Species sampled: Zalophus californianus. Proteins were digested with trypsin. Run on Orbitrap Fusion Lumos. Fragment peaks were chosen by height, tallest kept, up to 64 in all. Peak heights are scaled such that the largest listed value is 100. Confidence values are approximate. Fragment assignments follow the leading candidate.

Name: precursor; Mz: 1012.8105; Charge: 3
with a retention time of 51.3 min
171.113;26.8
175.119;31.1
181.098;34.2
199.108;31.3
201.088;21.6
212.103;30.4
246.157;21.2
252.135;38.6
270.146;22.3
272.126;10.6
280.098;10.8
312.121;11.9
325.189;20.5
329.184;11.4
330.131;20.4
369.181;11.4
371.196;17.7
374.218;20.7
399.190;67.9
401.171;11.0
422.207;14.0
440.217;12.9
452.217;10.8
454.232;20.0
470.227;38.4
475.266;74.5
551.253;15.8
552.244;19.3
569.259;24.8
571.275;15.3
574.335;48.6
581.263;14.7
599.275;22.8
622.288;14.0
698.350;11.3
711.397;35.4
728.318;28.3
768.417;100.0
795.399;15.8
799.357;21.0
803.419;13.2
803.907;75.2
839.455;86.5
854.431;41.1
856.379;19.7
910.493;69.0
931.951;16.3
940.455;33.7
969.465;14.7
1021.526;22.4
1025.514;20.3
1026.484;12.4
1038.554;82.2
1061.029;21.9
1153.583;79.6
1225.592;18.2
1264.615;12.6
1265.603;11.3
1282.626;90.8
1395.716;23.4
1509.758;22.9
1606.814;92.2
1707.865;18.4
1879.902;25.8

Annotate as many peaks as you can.
  171.113 GI internal
  175.119 y1
  181.098 TP-H2O internal
  199.108 TP internal
  201.088 AE internal
  212.103 PN internal
  246.157 y2
  252.135 PTA-H2O internal
  270.146 PTA internal
  272.126 AEA internal
  312.121 EAE-H2O internal
  325.189 PNL internal
  329.184 VTQ internal
  330.131 EAE internal
  369.181 b4-H2O
  371.196 TPTA internal
  374.218 y3
  399.190 PTAE internal
  401.171 AEAE internal
  440.217 b5-H2O
  454.232 PNLE internal
  470.227 PTAEA internal
  475.266 y4
  569.259 b6-H2O
  574.335 y5
  599.275 PTAEAE internal
  711.397 y6
  768.417 y7
  795.399 y15-NH3^2
  803.907 y15^2
  839.455 y8
  854.431 y16^2
  910.493 y9
  931.951 y18-NH3^2
  940.455 y18^2
  1021.526 y10-NH3
  1025.514 y20^2
  1038.554 y10
  1061.029 y21^2
  1153.583 y11
  1225.592 y24^2
  1264.615 y12-H2O
  1265.603 y12-NH3
  1282.626 y12
  1395.716 y13
  1509.758 y14
  1606.814 y15
  1707.865 y16
  1879.902 y18

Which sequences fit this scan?
STPTAEAEEAGIGDTPNLEDQAAGHVTQAR
Probability correct: 99%

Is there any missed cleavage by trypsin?
Zero missed sites.

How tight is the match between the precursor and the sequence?
Calc. m/z 1012.8095, error +0.9 ppm.

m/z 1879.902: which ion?
m/z 1879.902 is identified as y18, representing the last 18 residues (GDTPNLEDQAAGHVTQAR), charge 1+.